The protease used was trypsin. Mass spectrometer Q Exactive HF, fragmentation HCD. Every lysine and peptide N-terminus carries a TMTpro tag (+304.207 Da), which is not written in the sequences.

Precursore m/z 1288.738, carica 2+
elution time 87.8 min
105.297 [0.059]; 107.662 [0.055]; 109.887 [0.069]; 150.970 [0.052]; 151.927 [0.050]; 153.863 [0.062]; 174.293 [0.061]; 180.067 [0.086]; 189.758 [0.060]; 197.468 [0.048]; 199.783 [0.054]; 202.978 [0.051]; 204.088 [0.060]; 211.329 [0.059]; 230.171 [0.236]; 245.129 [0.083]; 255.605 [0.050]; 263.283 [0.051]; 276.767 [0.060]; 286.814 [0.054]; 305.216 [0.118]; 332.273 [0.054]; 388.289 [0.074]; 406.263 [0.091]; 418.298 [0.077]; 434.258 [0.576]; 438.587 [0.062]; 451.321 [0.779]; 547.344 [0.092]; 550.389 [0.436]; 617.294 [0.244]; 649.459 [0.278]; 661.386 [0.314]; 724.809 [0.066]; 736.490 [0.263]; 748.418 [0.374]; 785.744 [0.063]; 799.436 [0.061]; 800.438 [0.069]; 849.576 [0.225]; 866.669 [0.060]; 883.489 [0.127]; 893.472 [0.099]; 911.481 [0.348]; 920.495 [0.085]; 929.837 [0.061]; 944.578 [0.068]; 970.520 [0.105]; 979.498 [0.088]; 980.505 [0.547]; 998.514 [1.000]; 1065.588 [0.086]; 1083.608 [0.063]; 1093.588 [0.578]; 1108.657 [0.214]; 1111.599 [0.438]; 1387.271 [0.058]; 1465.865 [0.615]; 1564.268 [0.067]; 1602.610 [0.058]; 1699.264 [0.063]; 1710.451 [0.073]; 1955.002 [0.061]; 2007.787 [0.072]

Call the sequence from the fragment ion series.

Precursor (2+) at m/z 1288.738: neutral mass 2575.461 Da.

y-ion series, C-terminus onward, starting at 19.018 (water plus a proton):
y1 451.321: +432.303 = K(+304.21)
y2 550.389: +99.068 = V
y3 649.459: +99.070 = V
y4 736.490: +87.031 = S
y5 849.576: +113.086 = L/I
y? 1108.657: +259.081 = a gap that could be M + Q
y? 1465.865: +357.208 = an unresolved gap
MH+ - last y ion: 1110.60 = an unresolved gap

b ions read from the N-terminal end; the starting point is a proton (1.007):
b1 434.258: +433.251 = E with the terminal +304.21
b2 547.344: +113.086 = L/I
b3 661.386: +114.042 = N
b4 748.418: +87.032 = S
b5 911.481: +163.063 = Y
b6 998.514: +87.033 = S
b7 1111.599: +113.085 = L/I

That gives ELNSYSL<357.208><259.081>LSVVK; these steps do not settle the rest. L stands for leucine or isoleucine, which have the same mass.

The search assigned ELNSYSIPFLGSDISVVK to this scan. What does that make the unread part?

PFL accounts for the 357.208 gap (calc. 357.205).
GSD accounts for the 259.081 gap (calc. 259.080).
Peptide mass: 2575.439 Da (calculated).

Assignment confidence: 99%
Fragment matches: 451.32 [y1] | 550.39 [y2] | 649.46 [y3] | 736.49 [y4] | 849.58 [y5] | 1108.66 [y8] | 1465.87 [y11] | 434.26 [b1] | 547.34 [b2] | 661.39 [b3] | 748.42 [b4] | 911.48 [b5] | 998.51 [b6] | 1111.60 [b7] | 893.47 [b5-H2O] | 980.51 [b6-H2O] | 1093.59 [b7-H2O] | 406.26 [a1] | 883.49 [a5] | 970.52 [a6] | 1083.61 [a7] | 245.13 [internal-PF] | 617.29 [internal-PFLGSD] | 305.22 [tag ion]